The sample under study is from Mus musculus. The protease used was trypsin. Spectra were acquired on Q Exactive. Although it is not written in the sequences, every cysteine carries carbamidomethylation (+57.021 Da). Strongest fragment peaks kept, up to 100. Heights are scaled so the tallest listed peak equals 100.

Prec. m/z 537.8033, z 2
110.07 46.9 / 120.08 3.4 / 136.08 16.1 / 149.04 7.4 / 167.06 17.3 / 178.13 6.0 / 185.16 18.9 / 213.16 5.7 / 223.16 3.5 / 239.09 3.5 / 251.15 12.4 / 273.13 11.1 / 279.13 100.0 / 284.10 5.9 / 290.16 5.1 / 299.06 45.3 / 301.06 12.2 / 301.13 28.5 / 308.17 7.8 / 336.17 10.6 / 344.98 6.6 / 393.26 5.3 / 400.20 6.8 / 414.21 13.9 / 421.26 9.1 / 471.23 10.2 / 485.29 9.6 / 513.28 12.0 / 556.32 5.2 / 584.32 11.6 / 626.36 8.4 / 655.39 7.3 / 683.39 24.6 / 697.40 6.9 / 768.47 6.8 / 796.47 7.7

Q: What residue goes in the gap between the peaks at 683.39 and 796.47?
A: A difference of 113.08 is observed; it matches leucine or isoleucine (L/I), residue mass 113.08.

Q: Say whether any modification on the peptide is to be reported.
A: No, none to report.

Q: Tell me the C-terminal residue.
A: Tyrosine [Y].

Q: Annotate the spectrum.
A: y2 = 279.13 | b2 = 213.16 | b4 = 513.28 | b5 = 626.36 | b6 = 683.39 | b7 = 796.47 | a2 = 185.16 | a4 = 485.29 | a6 = 655.39 | a7 = 768.47 | HL-CO internal = 223.16 | HL internal = 251.15 | YH-CO internal = 273.13 | YH internal = 301.13 | HLG internal = 308.17 | VYH internal = 400.20 | YHL internal = 414.21 | HLGL internal = 421.26 | YHLG internal = 471.23 | immonium H = 110.07 | immonium Y = 136.08

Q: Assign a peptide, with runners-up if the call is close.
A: LVYHLGLPY
Confidence: 0.98

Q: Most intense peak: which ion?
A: The m/z 279.13 peak is y2, meaning the last 2 residues (PY), charge 1+.